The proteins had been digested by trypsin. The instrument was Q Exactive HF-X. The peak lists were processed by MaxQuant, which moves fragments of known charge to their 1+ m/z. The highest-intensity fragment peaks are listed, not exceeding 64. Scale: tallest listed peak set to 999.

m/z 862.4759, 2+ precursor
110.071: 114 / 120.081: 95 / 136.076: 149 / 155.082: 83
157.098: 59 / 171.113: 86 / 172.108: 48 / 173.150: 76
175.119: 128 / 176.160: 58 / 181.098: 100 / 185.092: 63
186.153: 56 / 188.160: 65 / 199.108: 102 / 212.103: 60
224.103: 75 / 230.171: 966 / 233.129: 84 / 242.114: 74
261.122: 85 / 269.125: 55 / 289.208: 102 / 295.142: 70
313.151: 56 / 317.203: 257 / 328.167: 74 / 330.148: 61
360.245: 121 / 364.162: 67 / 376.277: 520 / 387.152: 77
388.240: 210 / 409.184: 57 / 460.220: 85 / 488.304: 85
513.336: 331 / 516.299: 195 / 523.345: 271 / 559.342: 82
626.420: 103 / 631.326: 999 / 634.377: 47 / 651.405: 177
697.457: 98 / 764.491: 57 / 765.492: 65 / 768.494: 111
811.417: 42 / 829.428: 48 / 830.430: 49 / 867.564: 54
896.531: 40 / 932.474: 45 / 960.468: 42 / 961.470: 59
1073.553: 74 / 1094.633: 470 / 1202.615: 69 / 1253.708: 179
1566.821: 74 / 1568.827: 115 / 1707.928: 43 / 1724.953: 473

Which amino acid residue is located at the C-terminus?
The residue is lysine (K).

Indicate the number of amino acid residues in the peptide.
11 residues in total.

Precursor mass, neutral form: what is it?
It is 1722.937 Da, since (m/z − 1.00728) × 2 gives that value.

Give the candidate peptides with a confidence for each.
[TMT6plex]-SAQDPTMLQFK[TMT6plex]
Match confidence: confident, 99%

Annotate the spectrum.
631.326 b4, 230.171 tag ion, 376.277 y1, 523.345 y2, 317.203 b1, 388.240 b2, 516.299 b3, 651.405 y3, 360.245 a2, 289.208 a1, 120.081 imm. F, 488.304 a3, 1073.553 b8, 330.148 int PTM, 764.491 y4, 830.430 b6 iso1, 829.428 b6, 634.377 y3-NH3, 932.474 a7, 960.468 b7, 811.417 b6-H2O

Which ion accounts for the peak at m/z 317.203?
At m/z 317.203 the ion is b1, which denotes the first residue (S), charge 1+.

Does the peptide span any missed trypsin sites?
It has none.

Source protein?
Cingulin (CGN, Q9P2M7), residues 283 to 293.

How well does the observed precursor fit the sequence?
That is an error of -0.5 ppm, since the calculated m/z is 862.4763.